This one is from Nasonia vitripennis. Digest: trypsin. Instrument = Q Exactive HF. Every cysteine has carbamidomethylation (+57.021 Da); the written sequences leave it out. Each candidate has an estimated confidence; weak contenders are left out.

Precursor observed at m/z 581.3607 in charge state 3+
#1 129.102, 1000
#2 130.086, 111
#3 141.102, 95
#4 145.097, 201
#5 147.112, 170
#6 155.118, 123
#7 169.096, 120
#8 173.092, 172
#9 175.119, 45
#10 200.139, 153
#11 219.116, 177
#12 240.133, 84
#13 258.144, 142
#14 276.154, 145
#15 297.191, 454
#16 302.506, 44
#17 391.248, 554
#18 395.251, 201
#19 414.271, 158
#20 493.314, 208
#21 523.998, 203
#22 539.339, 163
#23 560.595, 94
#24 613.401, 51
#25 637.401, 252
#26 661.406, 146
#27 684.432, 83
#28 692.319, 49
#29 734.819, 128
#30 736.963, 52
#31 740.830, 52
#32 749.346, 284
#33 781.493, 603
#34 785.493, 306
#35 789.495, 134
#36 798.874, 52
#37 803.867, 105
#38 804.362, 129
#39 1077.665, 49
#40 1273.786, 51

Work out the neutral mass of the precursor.
A neutral mass of 1741.060 Da follows from (m/z − 1.00728) × 3.

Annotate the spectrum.
147.112: y(1)+, 414.271: y(4)+, 613.401: y(6)+, 684.432: y(7)+, 781.493: y(8)+, 391.248: y(8)++, 1077.665: y(11)+, 539.339: y(11)++, 1273.786: y(13)+, 637.401: y(13)++, 736.963: y(15)++, 785.493: y(16)++, 523.998: y(16)+++, 173.092: b(2)+, 129.102: y(1)-H2O+, 130.086: y(1)-NH3+, 200.139: y(2)-H2O+, 789.495: b(17)-H2O++, 145.097: a(2)+, 141.102: int PA-CO, 169.096: int PA, 240.133: int PAA, 297.191: int PAK, 493.314: int PAKPV

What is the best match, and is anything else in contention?
ATPAKPVPAKPAAKPVAK [99%]